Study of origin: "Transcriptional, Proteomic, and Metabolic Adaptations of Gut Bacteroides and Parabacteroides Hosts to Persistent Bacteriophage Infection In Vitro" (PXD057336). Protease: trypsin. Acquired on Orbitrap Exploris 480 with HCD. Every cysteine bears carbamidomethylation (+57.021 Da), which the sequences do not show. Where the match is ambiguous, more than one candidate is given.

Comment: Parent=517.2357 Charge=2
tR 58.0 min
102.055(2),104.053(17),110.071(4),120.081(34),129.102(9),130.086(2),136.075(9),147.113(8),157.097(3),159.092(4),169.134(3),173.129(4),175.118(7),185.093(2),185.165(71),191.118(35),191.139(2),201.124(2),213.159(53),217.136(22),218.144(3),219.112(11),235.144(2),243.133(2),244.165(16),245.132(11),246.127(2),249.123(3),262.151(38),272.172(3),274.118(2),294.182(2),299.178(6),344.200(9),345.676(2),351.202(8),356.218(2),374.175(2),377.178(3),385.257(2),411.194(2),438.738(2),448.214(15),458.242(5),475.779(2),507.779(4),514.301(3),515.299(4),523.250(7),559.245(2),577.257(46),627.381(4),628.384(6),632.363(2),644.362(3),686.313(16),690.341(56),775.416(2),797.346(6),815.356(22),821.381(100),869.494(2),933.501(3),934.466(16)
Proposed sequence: AFEYGDGFK (very strong)
Elemental formula: C49H64N10O15 | Theoretical neutral mass: 1032.4553 Da | Intensity explained: 25% | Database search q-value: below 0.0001 | From protein: Chorismate synthase (aroC, A0A6N2RBV6)
Peak identities:
102.055 → imm. E
120.081 → imm. F
129.102 → y1-H2O
130.086 → y1-NH3
136.075 → imm. Y
147.113 → y1
191.118 → a2
219.112 → b2
294.182 → y2
351.202 → y3
448.214 → y4-H2O
523.250 → y5
686.313 → y6
797.346 → y7-H2O
815.356 → y7
Likely interfering peptide: VLMLEADSR, charge 2, m/z 517.27; its peaks: y1 175.118, b2 213.159, y2 262.151, b3 344.200, y3 377.178, y5 577.257, y6 690.341, y7 821.381, y8 934.466